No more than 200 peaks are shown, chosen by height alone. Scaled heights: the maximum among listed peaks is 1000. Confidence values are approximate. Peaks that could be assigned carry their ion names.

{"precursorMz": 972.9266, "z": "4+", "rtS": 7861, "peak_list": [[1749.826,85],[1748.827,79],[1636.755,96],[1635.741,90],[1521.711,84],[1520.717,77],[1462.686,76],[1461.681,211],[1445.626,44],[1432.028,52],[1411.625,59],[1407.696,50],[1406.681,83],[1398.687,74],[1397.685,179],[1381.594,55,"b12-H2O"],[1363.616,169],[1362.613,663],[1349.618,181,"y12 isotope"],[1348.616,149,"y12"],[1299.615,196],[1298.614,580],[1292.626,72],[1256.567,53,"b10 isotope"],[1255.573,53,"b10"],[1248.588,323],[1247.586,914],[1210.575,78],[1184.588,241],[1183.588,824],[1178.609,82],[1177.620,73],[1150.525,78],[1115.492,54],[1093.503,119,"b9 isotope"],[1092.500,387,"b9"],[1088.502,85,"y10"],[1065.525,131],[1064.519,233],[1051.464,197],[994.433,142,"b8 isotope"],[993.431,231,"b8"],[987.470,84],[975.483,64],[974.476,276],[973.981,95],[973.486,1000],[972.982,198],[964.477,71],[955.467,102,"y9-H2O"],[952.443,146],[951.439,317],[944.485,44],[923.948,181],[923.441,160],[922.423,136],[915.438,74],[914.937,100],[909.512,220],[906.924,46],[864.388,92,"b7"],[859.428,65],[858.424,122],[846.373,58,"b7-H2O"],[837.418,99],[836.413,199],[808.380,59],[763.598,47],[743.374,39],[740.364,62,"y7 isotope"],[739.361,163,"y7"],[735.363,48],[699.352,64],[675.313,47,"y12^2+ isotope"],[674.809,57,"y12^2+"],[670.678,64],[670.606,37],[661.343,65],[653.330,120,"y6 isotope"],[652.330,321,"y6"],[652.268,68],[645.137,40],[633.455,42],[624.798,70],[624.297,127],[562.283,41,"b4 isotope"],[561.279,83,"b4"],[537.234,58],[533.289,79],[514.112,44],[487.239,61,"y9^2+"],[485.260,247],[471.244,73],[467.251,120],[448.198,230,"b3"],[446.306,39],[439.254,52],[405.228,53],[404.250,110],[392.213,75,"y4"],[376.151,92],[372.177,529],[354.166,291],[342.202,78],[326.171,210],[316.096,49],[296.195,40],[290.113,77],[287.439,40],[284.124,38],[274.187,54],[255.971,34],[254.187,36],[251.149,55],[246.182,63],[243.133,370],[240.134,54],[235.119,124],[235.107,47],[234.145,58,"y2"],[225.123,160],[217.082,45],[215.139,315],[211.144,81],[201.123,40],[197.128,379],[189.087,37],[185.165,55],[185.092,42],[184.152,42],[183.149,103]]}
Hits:
* FYHISTDEVYGSLGSEGM(ox)FSESTPYDPHSPYSASK, probability 0.90
Modified residues: oxidation on M18
Theoretical neutral mass: 3887.6785 Da
Error: -0.3 ppm
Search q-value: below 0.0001
Apparently also in the isolation window: EIELVDPVENM(ox)GAQMVR [z=2] - 243.133 b2, 274.187 y2, 372.177 b3, 405.228 y3, 485.260 b4, 533.289 y4, 661.343 y6, 699.352 b6, 808.380 y7, 922.423 y8, 1051.464 y9, 1247.586 y11, 1362.613 y12, 1461.681 y13

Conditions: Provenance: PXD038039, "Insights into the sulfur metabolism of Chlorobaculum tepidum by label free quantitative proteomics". Sample origin: Chlorobaculum tepidum TLS. The sample: material: whole cell lysate; time: 20 hours post incubation. Enzyme: trypsin. MS2 fragmentation method: HCD.